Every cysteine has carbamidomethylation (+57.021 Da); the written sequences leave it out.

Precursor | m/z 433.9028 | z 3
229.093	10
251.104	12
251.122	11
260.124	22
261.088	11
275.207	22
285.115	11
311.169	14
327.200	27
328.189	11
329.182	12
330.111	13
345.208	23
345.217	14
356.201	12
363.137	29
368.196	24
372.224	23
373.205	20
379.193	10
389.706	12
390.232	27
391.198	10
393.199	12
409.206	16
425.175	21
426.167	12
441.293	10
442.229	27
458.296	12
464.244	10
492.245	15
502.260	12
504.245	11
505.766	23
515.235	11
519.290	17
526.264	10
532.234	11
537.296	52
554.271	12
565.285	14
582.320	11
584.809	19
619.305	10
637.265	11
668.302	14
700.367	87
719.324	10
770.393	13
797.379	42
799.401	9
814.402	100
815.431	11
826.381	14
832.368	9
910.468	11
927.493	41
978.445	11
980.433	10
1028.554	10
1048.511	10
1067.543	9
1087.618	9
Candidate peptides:
#1 ITGTLNYFDKK (0.50)
#2 ITGTINYFDKK (0.50)
The I/L forms fit the peaks equally well.
Measured neutral mass: 1298.687 Da
Peak labels for the first candidate:
| m/z | ion |
|---|---|
| 260.124 | internal-TGT |
| 275.207 | y_2 |
| 311.169 | internal-TLN-H2O |
| 329.182 | internal-TLN |
| 345.208 | a_4 |
| 372.224 | y_3-H2O |
| 373.205 | b_4 |
| 390.232 | y_3 |
| 391.198 | internal-LNY |
| 426.167 | internal-YFD |
| 464.244 | y_7^2+ |
| 492.245 | internal-TLNY |
| 505.766 | y_8-H2O^2+ |
| 519.290 | y_4-H2O |
| 537.296 | y_4 |
| 582.320 | b_6-H2O |
| 584.809 | y_10-H2O^2+ |
| 700.367 | y_5 |
| 797.379 | y_6-NH3 |
| 814.402 | y_6 |
| 910.468 | b_8 |
| 927.493 | y_7 |
| 1028.554 | y_8 |
| 1067.543 | y_9-H2O |

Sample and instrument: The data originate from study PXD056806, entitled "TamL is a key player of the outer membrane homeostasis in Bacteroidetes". Species sampled: Flavobacterium johnsoniae. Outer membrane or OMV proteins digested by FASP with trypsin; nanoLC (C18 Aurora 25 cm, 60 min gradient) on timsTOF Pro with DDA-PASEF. Sample details: medium: CYE medium. Digestion protease: trypsin. Instrument used: timsTOF Pro.